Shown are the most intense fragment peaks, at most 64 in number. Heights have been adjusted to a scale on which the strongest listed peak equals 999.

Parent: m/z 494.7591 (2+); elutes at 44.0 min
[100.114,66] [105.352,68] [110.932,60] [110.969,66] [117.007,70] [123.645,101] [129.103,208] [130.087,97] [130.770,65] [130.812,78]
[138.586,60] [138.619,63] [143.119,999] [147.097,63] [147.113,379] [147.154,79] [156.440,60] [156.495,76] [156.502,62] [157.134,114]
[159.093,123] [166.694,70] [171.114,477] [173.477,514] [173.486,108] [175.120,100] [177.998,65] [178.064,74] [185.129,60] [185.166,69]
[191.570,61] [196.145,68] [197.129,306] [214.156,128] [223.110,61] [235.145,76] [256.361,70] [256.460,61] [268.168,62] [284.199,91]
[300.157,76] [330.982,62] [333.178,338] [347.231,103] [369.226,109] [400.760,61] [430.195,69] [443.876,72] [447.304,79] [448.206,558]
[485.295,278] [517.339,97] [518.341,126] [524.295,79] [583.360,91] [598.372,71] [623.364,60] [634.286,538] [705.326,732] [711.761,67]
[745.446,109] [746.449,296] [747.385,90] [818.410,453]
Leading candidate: AVIAWN[Deamidated]GEK
Estimated confidence: firm, 99%
PTMs: deamidation on N6
Elemental formula: C45H69N11O14
Precursor mass error: +1.1 ppm
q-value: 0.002
Protein: Formate dehydrogenase, alpha subunit, selenocysteine-containing (fdnG-2, Q728X0)
Organism: Nitratidesulfovibrio vulgaris
Measured neutral mass: 987.504 Da
Stretches of unproven order: A1-V2, G7-E8
Fragment assignments: y(1)-H2O (129.10), y(1)-NH3 (130.09), a(2) (143.12), y(1) (147.11), internal IA-CO (157.13), Imm-W (159.09), b(2) (171.11), internal IA (185.13), b(3) (284.20), y(3) (333.18), y(4)-H2O (430.20), y(4) (448.21), y(5) (634.29), y(6) (705.33), y(7) (818.41)

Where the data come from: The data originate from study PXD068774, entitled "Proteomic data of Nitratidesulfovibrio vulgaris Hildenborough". Organism: Nitratidesulfovibrio vulgaris str. Hildenborough. Sample details: strain: Hildenborough DSM 644; material: whole cell pellet; treatment: no sulfamethoxazole; dose: 0 µM; medium: hydrogen, acetate, sulfate; time: day 31, late stationary phase; extract: tryptic digest of crude extract. Cleaved with trypsin. MS instrument: Orbitrap Fusion | fragmentation: HCD.